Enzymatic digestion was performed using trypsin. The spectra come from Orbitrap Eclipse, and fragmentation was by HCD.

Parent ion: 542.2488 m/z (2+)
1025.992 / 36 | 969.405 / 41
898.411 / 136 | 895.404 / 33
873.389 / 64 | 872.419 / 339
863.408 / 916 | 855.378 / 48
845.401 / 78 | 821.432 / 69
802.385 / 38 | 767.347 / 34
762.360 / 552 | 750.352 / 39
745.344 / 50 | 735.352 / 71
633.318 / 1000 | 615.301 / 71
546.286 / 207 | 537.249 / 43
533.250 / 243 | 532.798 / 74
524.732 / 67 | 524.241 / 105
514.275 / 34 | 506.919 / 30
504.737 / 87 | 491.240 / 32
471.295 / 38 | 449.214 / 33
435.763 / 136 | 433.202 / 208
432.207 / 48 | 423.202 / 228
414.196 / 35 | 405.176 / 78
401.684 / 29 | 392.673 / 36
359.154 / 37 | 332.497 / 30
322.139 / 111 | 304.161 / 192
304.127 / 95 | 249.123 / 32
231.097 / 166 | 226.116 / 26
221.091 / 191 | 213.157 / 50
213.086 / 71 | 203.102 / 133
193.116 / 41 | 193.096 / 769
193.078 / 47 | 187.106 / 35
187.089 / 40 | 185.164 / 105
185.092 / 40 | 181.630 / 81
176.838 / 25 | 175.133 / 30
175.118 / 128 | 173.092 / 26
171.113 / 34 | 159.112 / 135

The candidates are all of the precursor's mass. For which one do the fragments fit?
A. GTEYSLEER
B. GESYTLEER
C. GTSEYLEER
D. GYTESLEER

It is D, GYTESLEER.

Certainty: 99%
Peaks accounted for: 175.118 (y1 +R); 304.161 (y2 +E); 433.202 (y3 +E); 546.286 (y4 +L); 633.318 (y5 +S); 762.360 (y6 +E); 863.408 (y7 +T); 432.207 (y7++); 221.091 (b2 +GY); 322.139 (b3 +T); 615.301 (y5-H2O); 845.401 (y7-H2O); 423.202 (y7-H2O++); 504.737 (y8-H2O++); 304.127 (b3-H2O); 193.096 (a2); 203.102 (internal TE-CO); 213.086 (internal TE-H2O); 231.097 (internal TE)